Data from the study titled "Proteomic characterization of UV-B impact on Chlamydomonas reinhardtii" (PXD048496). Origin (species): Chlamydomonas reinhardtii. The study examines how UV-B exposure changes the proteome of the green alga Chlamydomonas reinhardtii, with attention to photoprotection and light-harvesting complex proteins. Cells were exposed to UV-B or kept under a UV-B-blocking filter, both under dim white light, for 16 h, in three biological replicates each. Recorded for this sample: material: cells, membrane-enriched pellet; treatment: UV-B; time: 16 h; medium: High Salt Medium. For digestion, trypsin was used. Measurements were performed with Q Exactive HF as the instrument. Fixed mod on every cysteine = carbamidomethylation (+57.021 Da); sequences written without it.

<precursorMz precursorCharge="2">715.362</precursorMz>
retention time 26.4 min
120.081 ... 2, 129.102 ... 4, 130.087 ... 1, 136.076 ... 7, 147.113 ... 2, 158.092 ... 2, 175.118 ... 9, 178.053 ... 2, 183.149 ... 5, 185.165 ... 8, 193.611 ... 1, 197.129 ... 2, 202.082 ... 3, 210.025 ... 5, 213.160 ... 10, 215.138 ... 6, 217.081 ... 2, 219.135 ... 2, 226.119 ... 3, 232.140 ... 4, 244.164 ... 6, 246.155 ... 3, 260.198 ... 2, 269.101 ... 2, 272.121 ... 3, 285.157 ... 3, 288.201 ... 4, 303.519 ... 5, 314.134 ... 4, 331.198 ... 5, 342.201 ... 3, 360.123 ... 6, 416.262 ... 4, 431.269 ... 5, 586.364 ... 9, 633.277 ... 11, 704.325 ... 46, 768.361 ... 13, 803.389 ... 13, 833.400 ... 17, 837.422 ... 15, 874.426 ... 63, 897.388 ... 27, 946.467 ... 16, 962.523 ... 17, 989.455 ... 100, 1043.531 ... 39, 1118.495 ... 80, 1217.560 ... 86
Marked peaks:
158.092	y1-NH3
175.118	y1
185.165	a2
213.160	b2
246.155	y2
633.277	y5
704.325	y6
803.389	y7
874.426	y8
989.455	y9
1118.495	y10
1217.560	y11
Suggested sequence: LVVEDAVAEEEAR
Match probability: 99%
Explained intensity: 63%
Bonds covered: 9 of 12
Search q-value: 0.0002
Protein match: Uncharacterized protein (CHLRE_16g676550v5, A0A2K3CVC7)
Residues: 233-245
Precursor neutral mass: 1428.709 Da